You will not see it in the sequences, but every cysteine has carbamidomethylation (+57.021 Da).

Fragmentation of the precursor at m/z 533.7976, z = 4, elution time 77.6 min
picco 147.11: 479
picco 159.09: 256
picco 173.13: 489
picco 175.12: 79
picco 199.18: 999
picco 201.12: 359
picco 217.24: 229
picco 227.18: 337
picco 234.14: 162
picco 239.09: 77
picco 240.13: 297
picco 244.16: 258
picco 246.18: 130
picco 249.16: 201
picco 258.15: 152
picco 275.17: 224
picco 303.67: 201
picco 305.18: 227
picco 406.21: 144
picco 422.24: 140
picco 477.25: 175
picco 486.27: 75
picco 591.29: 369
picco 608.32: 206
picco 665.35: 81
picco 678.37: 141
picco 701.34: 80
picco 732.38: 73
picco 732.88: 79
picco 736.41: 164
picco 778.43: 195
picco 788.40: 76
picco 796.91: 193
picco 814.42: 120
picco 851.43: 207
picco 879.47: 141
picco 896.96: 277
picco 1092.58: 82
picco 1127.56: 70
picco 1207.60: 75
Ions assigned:
  147.11 y1
  275.17 y2
  422.24 y3
  608.32 y4
  736.41 y5
  851.43 y6
  1092.58 y8
  1207.60 y9
  732.38 y11²⁺
  796.91 y12²⁺
  896.96 y14²⁺
  227.18 b2
  258.15 y2-NH3
  591.29 y4-NH3
  788.40 y12-NH3²⁺
  199.18 a2
  173.13 int LS-CO
  201.12 int LS
  159.09 imm W
  732.88 y11²⁺+i
Rank 1: LLLSIEKQDLQDKWFQK, 99%
PTMs: none
Formula: C99H158N24O28
Error: -3.0 ppm
Share of listed intensity explained: 63%
Backbone bonds with an ion: 12 of 16
Protein: ParB/RepB/Spo0J family partition protein (IGS65_007605, A0AAX1K1B7)
Observed mass: 2131.161 Da

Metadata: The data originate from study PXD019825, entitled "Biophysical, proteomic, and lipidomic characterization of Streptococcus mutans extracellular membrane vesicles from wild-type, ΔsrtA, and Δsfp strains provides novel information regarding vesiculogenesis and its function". Derived from Streptococcus mutans serotype C. Streptococcus mutans wild type and deletion mutants of sortase A and the 4'-phosphopantetheinyl transferase Sfp were compared. These runs are the proteomes of cytoplasmic membrane preparations from each strain. The design tests how the gene deletions change the membrane proteome. Sample details: material: cytoplasmic membrane; medium: Terleckyj defined medium; genotype: wild type. Digestion of the proteins employed trypsin. Recorded on Q Exactive HF.